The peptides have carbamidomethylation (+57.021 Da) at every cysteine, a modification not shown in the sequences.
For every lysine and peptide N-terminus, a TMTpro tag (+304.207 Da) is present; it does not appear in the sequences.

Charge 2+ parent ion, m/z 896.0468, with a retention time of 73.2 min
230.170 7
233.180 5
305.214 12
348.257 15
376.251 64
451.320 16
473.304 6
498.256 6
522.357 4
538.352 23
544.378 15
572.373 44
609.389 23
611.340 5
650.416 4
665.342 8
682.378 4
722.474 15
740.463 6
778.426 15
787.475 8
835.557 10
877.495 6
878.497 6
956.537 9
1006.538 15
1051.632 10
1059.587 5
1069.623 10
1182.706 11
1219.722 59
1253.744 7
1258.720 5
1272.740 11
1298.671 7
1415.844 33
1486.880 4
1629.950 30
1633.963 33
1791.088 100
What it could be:
- APVPASELLASK | secure
Formula: C69[13C]14H141N15[15N]4O23; Monoisotopic mass: 1790.0799 Da; Intensity explained: 74%; Backbone bonds with an ion: 9 of 11; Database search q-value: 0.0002
Labelled peaks: intact tag = 305.214 | a1 = 348.257 | b1 = 376.251 | y1 = 451.320 | b2 = 473.304 | internal-PASEL = 498.256 | y2 = 538.352 | a3 = 544.378 | b3 = 572.373 | y3 = 609.389 | internal-PASELL = 611.340 | y4 = 722.474 | b5 = 740.463 | y5 = 835.557 | b7 = 956.537 | y7 = 1051.632 | b8 = 1069.623 | b9 = 1182.706 | y9 = 1219.722 | b10 = 1253.744 | y11 = 1415.844 | p = 1791.088

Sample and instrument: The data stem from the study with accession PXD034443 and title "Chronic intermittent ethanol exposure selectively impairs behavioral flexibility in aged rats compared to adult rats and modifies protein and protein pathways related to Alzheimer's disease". This one is from Rattus norvegicus. Recorded for this sample: material: hippocampus; time: aged (70 weeks old at start); tmt mix: ethanol gavage and water gavage rats; fraction: 8. The proteins were cleaved with trypsin. Analysis was carried out on Q Exactive HF.